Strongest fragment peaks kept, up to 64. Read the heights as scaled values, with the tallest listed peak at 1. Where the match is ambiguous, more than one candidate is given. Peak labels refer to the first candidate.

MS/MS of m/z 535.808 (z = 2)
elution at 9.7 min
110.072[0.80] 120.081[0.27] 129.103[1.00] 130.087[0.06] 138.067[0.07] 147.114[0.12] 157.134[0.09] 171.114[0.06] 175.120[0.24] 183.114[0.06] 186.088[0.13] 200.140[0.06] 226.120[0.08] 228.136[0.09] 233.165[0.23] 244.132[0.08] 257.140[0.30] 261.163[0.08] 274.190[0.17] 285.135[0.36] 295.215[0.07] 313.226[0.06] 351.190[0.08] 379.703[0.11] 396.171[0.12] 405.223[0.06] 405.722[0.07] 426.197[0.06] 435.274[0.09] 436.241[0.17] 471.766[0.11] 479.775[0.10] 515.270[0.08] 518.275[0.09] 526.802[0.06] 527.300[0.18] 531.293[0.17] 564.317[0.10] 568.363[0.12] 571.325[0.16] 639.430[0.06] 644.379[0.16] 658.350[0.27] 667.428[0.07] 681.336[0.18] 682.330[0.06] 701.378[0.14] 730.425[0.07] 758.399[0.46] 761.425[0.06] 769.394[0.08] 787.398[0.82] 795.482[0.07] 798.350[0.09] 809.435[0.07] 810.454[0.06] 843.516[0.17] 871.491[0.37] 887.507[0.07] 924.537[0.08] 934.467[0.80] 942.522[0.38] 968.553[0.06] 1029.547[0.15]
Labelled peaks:
175.120 → y(1)
435.274 → y(3)
564.317 → y(4)
701.378 → y(5)
351.190 → y(5)^2
758.399 → y(6)
379.703 → y(6)^2
871.491 → y(7)
436.241 → y(7)^2
942.522 → y(8)
471.766 → y(8)^2
200.140 → b(2)
313.226 → b(3)
183.114 → b(2)-17
295.215 → b(3)-18
526.802 → parent-18^2
527.300 → parent-17^2
110.072 → H immonium
120.081 → F immonium
Peptide call: KAIGHEFIR
Estimated probability: 0.90
Molecular formula: C49H79N15O12
Calculated monoisotopic mass: 1069.6033 Da
Intensity explained: 34%
Protein: GMP synthase [glutamine-hydrolyzing] (guaA, A0A8S0VWK5)
Species: Acididesulfobacillus acetoxydans
Order not shown by the fragments: F7-I8
Another precursor seems to contribute: HFESPAEVR/2 at m/z 536.27, with y(2) 274.190, b(2) 285.135, y(5) 571.325, y(7) 787.398, b(7) 798.350, y(8) 934.467

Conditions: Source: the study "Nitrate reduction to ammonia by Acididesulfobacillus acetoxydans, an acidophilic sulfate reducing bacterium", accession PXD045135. Sample source (organism): Acididesulfobacillus acetoxydans. Sample conditions: strain: DSM 29876; material: cells; medium: anoxic basal medium with glycerol and yeast extract; time: mid-exponential phase; treatment: sulfate as electron acceptor (20 mM sulfate). The protease used was trypsin. Instrument: Orbitrap Exploris 480 (fragmentation by HCD).